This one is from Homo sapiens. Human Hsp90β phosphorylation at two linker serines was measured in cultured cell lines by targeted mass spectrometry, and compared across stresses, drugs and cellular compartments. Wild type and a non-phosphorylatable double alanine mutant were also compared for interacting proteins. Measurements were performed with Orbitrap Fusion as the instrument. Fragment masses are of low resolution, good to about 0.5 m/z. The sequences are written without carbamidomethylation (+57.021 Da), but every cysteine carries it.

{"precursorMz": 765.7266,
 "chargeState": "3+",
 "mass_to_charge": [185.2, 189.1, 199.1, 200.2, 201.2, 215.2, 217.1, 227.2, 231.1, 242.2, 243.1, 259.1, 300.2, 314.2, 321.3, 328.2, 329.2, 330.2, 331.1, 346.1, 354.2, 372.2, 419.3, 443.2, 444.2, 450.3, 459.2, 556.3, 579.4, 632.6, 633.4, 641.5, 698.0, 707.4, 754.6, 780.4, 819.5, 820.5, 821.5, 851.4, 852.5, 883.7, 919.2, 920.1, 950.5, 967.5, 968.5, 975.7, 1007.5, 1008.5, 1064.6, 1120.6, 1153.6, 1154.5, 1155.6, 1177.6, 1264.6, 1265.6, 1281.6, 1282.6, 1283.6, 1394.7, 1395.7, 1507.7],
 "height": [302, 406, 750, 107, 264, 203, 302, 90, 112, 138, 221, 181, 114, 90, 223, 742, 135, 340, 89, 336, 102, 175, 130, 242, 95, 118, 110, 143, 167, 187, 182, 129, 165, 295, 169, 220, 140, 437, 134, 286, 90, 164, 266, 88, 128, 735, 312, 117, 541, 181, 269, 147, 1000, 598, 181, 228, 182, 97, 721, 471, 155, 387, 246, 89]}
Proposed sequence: DTELAEELLQWFLQEEK[+8.0142]R[+10.0083] (confidence 99%)
Modifications: a heavy SILAC label on K17 and a heavy SILAC label on R18; Formula: C90[13C]12H157N19[15N]6O34; Share of listed intensity explained: 65%; Bonds covered: 16 of 17; Protein's organism: Homo sapiens; Observed mass: 2294.158 Da
Peak identities:
- 185.2: y1
- 189.1: a2
- 199.1: b2-H2O
- 217.1: b2
- 321.3: y2
- 328.2: b3-H2O
- 330.2: b6++
- 346.1: b3
- 354.2: y5++
- 450.3: y3
- 459.2: b4
- 579.4: y4
- 641.5: y9++
- 698.0: y10++
- 707.4: y5
- 754.6: y11++
- 820.5: y6
- 821.5: y6 isotope
- 883.7: y13++
- 919.2: y14++
- 950.5: y7-NH3
- 967.5: y7
- 968.5: y7 isotope
- 975.7: y15++
- 1153.6: y8
- 1154.5: y8 isotope
- 1281.6: y9
- 1282.6: y9 isotope
- 1394.7: y10
- 1395.7: y10 isotope
- 1507.7: y11